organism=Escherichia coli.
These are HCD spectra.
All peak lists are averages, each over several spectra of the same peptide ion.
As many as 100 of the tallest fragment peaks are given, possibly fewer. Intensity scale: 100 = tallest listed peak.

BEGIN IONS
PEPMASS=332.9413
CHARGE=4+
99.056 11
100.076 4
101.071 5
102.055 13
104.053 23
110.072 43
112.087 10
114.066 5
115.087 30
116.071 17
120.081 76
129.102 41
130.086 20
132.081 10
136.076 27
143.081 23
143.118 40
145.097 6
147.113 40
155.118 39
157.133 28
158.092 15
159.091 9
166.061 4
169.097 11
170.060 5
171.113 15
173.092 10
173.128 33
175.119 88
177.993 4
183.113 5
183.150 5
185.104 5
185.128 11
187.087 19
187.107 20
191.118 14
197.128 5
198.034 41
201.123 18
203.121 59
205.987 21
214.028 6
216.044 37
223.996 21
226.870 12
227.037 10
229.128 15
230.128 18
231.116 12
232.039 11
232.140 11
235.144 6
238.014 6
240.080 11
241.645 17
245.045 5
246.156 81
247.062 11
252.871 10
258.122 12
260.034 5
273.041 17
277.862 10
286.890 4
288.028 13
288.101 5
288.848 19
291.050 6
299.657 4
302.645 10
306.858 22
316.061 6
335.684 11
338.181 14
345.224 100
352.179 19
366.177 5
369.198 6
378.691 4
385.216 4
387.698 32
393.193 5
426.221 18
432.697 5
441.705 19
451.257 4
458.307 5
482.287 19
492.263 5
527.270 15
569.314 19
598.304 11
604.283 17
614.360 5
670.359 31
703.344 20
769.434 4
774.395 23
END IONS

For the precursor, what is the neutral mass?
1327.736 Da, the result of (m/z minus 1.00728) times 4.

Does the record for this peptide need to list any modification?
The answer is no.

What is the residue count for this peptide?
Its length is 12 residues.

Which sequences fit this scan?
THHIDVAPLVAR
Assignment confidence: 99%

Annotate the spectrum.
y1 = 175.119; y2 = 246.156; y3 = 345.224; y4 = 458.307; b5 = 604.283; b5²⁺ = 302.645; b6 = 703.344; b6²⁺ = 352.179; b7 = 774.395; b7²⁺ = 387.698; y1-NH3 = 158.092; y2-NH3 = 229.128; b7-H2O²⁺ = 378.691; int. HID = 366.177; H immonium = 110.072; R-NH3 immonium = 112.087

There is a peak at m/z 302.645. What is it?
Ion b5²⁺ is the peak at m/z 302.645: the first 5 residues (THHID), charge 2+.